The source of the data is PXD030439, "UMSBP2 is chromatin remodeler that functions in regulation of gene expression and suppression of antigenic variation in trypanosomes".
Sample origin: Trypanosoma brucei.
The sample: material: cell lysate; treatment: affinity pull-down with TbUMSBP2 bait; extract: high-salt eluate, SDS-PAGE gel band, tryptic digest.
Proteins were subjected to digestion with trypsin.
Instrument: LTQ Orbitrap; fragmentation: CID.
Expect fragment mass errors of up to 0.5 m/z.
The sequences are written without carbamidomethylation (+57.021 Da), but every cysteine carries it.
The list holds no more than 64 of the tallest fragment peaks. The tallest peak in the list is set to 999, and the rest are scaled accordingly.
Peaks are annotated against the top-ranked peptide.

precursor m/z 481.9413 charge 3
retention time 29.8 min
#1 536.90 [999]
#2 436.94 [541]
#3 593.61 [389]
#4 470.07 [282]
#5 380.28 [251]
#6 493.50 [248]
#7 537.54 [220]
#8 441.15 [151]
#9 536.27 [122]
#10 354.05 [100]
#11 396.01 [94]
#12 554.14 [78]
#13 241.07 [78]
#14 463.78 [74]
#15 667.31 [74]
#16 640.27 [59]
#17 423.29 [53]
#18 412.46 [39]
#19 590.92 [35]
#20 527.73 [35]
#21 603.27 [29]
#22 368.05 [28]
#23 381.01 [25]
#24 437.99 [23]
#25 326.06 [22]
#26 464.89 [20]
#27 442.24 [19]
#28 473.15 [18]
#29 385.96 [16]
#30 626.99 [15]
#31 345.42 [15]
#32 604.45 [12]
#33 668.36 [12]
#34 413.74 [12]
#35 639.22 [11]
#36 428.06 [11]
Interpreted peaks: b2-H2O 241.07 | b3-H2O 354.05 | y6^2 380.28 | y10^3 396.01 | y7^2 436.94 | b4-H2O 441.15 | b4-H2O+i 442.24 | y8^2 493.50 | y9^2 536.90 | b10-H2O^2 590.92 | y10^2 593.61 | y5 603.27 | y5+i 604.45 | b6-H2O 667.31 | b6-H2O+i 668.36
Potential peptides: {"EELSLIREEVVK": 0.99}
Modifications: none | Chemical formula: C63H110N16O22 | Calculated mass: 1442.7981 Da | Matched intensity: 72% | Backbone bonds with an ion: 6 of 11 | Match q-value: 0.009 | Protein match: Pyruvate, phosphate dikinase (Tb11.02.4150, Q385E1) | Species: Trypanosoma brucei | Measured neutral mass: 1442.802 Da | Residues the ladder does not order: E8-K12